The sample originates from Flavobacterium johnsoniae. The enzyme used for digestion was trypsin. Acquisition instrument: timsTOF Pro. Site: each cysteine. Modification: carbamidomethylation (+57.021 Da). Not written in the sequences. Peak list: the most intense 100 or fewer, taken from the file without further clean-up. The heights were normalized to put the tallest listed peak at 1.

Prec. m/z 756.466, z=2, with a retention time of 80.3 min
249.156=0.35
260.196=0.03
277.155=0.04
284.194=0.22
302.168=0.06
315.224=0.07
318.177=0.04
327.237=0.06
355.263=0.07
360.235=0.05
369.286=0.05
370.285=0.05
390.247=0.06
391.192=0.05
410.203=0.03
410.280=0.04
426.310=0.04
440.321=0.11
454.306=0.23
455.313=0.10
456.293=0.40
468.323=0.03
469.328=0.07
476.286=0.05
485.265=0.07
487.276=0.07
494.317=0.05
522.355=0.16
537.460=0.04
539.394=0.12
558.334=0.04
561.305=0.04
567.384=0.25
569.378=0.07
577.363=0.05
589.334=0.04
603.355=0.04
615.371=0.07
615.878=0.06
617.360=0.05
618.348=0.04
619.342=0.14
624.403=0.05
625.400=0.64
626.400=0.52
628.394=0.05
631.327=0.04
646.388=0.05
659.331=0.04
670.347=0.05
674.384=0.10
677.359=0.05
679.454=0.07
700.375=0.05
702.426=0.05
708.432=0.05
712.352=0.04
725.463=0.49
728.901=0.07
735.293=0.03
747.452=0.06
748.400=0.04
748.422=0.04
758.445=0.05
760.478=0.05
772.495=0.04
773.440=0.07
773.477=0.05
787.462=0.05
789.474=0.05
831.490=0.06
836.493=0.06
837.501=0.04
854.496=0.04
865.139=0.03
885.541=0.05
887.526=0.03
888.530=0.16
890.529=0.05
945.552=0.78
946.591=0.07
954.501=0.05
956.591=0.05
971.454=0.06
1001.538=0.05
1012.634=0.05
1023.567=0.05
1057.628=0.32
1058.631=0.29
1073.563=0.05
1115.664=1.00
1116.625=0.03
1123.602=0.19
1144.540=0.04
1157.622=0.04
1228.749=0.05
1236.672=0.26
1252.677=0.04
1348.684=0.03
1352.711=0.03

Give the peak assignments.
b3+ 284.194 | a5+ 426.310 | b5+ 454.306 | b5+ isotope 455.313 | y4+ 456.293 | a6+ 539.394 | y11++ 558.334 | b6+ 567.384 | y5+ 569.378 | b7+ 624.403 | y7-NH3+ 708.432 | y7+ 725.463 | prec-H2O++ 747.452 | b8+ 787.462 | y8+ 888.530 | y9+ 945.552 | y11+ 1115.664 | y12+ 1228.749

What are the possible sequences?
1. IAVIGLGYVGLPLAR, 0.99

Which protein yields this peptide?
UDP-N-acetyl-D-galactosamine dehydrogenase (BKM63_03120, A0A1J7CBT7), residues 9 to 23.

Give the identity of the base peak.
m/z 1115.664: y11+, the last 11 residues (GLGYVGLPLAR), charge 1+.